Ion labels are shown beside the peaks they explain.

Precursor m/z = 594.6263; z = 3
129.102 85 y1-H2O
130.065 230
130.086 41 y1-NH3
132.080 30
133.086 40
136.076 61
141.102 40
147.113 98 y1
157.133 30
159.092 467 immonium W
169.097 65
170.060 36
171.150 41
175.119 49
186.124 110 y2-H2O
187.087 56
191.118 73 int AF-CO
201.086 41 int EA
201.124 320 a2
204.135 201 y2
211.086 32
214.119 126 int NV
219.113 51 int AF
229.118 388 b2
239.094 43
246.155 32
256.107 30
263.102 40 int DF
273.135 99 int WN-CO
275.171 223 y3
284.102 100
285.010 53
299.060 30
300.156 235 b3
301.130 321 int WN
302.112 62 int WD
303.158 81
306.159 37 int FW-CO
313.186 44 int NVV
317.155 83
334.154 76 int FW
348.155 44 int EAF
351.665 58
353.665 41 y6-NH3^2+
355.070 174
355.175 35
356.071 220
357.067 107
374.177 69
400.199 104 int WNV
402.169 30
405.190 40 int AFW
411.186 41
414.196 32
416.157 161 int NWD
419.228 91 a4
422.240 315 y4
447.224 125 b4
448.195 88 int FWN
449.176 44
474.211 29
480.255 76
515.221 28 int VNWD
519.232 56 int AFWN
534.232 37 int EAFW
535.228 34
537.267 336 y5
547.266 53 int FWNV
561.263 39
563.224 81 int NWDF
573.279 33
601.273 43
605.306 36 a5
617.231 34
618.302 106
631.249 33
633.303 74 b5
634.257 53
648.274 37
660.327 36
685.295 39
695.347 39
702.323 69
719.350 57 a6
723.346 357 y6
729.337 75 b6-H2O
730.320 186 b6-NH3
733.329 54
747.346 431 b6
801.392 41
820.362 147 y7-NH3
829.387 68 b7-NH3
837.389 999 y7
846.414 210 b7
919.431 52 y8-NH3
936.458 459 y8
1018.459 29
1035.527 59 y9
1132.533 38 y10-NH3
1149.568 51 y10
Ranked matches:
- VEAFWNVVNWDFAGK, 0.99
Elemental formula: C86H116N20O22
Calculated mass: 1780.8573 Da
Precursor mass error: -0.1 ppm
Intensity explained: 74%
Bonds covered: 13 of 14
Protein match: Superoxide dismutase (sodA, Q0KE13)

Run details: Organism of origin: Cupriavidus necator H16. Sample details: strain: H16 (DSM 428); genome: GCA_000009285.2; material: whole cells; setting: chemostat steady state; medium: minimal medium, ammonium limitation (fructose carbon source); dilution rate: 0.20 per hour. Proteins were digested with trypsin. The instrument was Q Exactive HF, and the fragmentation method was HCD.